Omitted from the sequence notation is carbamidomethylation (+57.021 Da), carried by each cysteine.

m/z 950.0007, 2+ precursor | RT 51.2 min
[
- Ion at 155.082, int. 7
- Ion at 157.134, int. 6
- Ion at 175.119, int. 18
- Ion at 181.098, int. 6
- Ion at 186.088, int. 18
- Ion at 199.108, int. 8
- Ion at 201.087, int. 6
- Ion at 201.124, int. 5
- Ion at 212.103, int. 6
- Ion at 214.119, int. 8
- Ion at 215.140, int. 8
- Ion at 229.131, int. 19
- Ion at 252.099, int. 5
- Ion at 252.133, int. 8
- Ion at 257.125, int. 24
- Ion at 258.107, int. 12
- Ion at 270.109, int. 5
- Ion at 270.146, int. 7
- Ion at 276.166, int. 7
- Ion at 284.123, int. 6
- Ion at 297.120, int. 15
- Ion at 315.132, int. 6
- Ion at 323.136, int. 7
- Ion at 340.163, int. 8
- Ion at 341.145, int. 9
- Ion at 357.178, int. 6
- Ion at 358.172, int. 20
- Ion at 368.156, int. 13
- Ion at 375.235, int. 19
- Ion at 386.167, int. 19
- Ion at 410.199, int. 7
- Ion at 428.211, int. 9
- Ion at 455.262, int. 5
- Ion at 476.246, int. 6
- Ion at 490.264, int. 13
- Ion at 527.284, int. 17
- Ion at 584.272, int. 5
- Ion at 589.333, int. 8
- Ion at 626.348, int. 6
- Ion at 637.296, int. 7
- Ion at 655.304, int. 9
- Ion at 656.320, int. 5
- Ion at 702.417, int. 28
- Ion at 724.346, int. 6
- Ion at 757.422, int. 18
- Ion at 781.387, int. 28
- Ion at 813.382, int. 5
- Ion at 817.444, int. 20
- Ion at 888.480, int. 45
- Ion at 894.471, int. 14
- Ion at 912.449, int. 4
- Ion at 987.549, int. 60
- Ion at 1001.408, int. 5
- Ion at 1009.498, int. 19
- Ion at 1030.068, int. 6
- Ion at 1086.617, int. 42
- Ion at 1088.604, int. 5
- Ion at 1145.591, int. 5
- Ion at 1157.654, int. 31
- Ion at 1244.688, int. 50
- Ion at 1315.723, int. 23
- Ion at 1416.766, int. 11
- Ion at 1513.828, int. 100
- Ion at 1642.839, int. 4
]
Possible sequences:
1. GAGAEPTASAVVADLVDVTR (prob. 0.99)
Modified residues: none | Chemical formula: C80H135N23O30 | Mass error: +6.5 ppm | Bond coverage: 17 of 19 | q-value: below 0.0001 | Observed mass: 1897.987 Da | Residues the ladder does not order: G1-G3
Labelled peaks:
175.119	y1
276.166	y2
375.235	y3
490.264	y4
589.333	y5
702.417	y6
817.444	y7
888.480	y8
987.549	y9
1086.617	y10
1157.654	y11
1244.688	y12
1315.723	y13
1416.766	y14
1513.828	y15
757.422	y15++
186.088	b3
257.125	b4
386.167	b5
584.272	b7
655.304	b8
813.382	b10
912.449	b11
368.156	b5-H2O
637.296	b8-H2O
229.131	a4
358.172	a5
181.098	PT-H2O internal
199.108	PT internal
201.087	AE internal
201.124	VT internal
252.133	PTA-H2O internal
258.107	GAE internal
270.146	PTA internal
357.178	PTAS internal
527.284	PTASAV internal

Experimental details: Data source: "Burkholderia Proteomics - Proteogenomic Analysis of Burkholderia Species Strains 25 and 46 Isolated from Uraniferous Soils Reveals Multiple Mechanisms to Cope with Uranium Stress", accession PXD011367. The origin of the sample is Burkholderia sp. H5.7(2011). Recorded for this sample: strain: SRS-46; genome: SAMN08567954; material: cells; treatment: untreated (no uranium); dose: 0 µM uranium; time: 1 day; medium: 4 M medium with 0.04% yeast extract. The proteins had been digested by trypsin. For these measurements the instrument was Q Exactive.